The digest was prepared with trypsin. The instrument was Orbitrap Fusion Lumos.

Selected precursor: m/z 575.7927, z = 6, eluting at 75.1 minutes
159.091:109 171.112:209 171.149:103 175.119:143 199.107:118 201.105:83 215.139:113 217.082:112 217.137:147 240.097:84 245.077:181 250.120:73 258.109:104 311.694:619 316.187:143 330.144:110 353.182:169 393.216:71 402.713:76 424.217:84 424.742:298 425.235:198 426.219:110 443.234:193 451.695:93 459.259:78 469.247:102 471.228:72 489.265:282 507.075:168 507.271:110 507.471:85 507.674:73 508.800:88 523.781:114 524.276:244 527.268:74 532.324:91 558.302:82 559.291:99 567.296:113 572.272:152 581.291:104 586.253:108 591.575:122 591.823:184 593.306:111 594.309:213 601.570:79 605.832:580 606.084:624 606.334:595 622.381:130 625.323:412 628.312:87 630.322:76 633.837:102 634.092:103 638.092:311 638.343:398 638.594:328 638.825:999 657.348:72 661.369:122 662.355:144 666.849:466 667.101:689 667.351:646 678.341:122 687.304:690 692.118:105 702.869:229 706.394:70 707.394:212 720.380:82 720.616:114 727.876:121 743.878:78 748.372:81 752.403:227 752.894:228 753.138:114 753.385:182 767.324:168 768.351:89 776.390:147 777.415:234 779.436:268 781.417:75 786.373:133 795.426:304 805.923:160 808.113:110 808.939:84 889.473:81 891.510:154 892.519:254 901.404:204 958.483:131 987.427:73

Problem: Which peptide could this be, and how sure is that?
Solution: TPMLEDVDEGGIRPWHLVKPSDEPEPPRPR
Confidence: 99%

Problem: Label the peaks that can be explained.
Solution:
ion	m/z
y(1)	175.12
y(5)	622.38
y(5)^2+	311.69
y(7)^2+	424.74
y(8)^2+	489.27
y(11)^2+	638.83
y(11)^3+	426.22
y(12)^2+	702.87
y(13)^2+	752.40
y(14)^2+	808.94
b(2)	199.11
b(4)	443.23
b(5)	572.27
b(6)	687.30
b(7)	786.37
b(8)	901.40
y(10)-H2O^2+	581.29
a(2)	171.11
int PMLE	471.23
int PMLED	586.25
immonium W	159.09

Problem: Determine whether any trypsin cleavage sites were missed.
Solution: Missed sites: 0.

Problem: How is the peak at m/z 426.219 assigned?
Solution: The identity of the m/z 426.219 peak is y(11)^3+: the last 11 residues (PSDEPEPPRPR), charge 3+.

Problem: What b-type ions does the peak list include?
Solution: b2, b4, b5, b6, b7 and b8.